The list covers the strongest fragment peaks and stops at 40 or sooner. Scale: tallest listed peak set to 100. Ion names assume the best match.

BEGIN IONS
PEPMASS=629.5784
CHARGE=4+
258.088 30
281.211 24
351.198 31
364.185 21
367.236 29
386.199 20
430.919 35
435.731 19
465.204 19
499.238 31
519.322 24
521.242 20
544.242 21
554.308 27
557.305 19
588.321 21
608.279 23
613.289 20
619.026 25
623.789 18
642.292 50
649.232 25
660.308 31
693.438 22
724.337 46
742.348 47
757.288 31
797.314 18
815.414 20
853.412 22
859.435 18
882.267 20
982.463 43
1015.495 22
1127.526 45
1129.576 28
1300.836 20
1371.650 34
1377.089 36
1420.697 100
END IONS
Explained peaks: 435.731 y(7)++; 544.242 y(4)+; 557.305 y(19)++++; 642.292 b(5)-H2O+; 660.308 b(5)+; 724.337 y(6)-H2O+; 742.348 y(6)+; 853.412 b(7)-NH3+; 1127.526 y(9)+; 1420.697 y(12)+
Peptide candidates:
1. EC(cam)IKEPIKPPPVPC(cam)KPTHMEK: strong
Molecular formula: C111H183N29O31S3 | Theoretical neutral mass: 2514.2797 Da | Taxon: Mus musculus | Measured neutral mass: 2514.284 Da | Residues the ladder does not order: E1-C2, I3-E5, P6-P9, P10-V12, P13-C14, P16-T17, H18-K21

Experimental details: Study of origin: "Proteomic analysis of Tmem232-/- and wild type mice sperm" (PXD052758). The sample derives from Mus musculus. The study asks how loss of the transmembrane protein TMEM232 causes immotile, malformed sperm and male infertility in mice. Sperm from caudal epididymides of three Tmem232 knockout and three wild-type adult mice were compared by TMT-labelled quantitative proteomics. Sperm lysed in 8 M urea with protease inhibitors, sonicated, BCA-quantified, trypsin-digested, TMT-labelled; UPLC coupled to timsTOF Pro; MaxQuant search against UniProt mouse. Experimental condition: material: sperm from caudal epididymis; time: 8 weeks old; multiplexed genotypes: Tmem232 knockout and wild type. Digest: trypsin. Data were collected on timsTOF Pro. Peaks come from MaxQuant's processed lists, in which most multiply charged fragments are given as 1+.